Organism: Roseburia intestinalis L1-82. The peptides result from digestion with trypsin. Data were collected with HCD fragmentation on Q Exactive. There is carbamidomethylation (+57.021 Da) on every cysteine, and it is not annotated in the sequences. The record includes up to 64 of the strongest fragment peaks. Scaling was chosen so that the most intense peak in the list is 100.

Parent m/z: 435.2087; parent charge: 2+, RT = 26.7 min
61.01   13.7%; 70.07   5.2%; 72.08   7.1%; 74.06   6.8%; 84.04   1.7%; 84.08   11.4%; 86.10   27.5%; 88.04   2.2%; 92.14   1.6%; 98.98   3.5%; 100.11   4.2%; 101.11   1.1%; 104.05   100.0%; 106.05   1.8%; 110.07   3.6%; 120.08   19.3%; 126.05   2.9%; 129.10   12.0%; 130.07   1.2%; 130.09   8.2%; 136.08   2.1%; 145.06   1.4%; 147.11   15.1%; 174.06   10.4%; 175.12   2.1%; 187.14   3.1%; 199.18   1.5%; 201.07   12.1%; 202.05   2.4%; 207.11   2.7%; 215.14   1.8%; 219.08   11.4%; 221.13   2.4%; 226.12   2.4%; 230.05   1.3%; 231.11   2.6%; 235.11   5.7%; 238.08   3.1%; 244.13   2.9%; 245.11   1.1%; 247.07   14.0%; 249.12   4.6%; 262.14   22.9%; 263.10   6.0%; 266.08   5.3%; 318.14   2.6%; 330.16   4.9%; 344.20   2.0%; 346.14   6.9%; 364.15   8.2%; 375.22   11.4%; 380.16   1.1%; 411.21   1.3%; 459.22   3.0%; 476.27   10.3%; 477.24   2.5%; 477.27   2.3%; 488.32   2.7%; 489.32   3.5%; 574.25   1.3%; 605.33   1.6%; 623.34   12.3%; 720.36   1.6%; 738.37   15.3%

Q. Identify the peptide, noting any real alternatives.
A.
- MDFTLDK - 0.99

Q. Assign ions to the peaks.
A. 104.05 [immonium M], 86.10 [immonium L/I], 262.14 [y2], 120.08 [immonium F], 738.37 [y6], 147.11 [y1], 247.07 [b2], 623.34 [y5], 129.10 [y1-H2O], 84.08 [immonium K-NH3], 375.22 [y3], 219.08 [a2], 476.27 [y4], 364.15 [internal-DFT], 130.09 [y1-NH3], 346.14 [internal-DFT-H2O], 74.06 [immonium T], 263.10 [internal-DF], 235.11 [internal-DF-CO], 330.16 [internal-TLD], 249.12 [internal-FT], 187.14 [internal-TL-CO], 244.13 [y2-H2O], 231.11 [internal-FT-H2O], 221.13 [internal-FT-CO], 88.04 [immonium D], 215.14 [internal-TL], 720.36 [y6-H2O], 605.33 [y5-H2O], 101.11 [immonium K], 245.11 [y2-NH3]

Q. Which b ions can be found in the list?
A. b2.

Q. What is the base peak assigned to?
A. m/z 104.05 represents immonium M, namely the immonium ion of methionine.

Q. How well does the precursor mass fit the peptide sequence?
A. Error in ppm: +3.2 (calculated m/z 435.2073).

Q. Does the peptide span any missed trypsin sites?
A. The peptide contains none.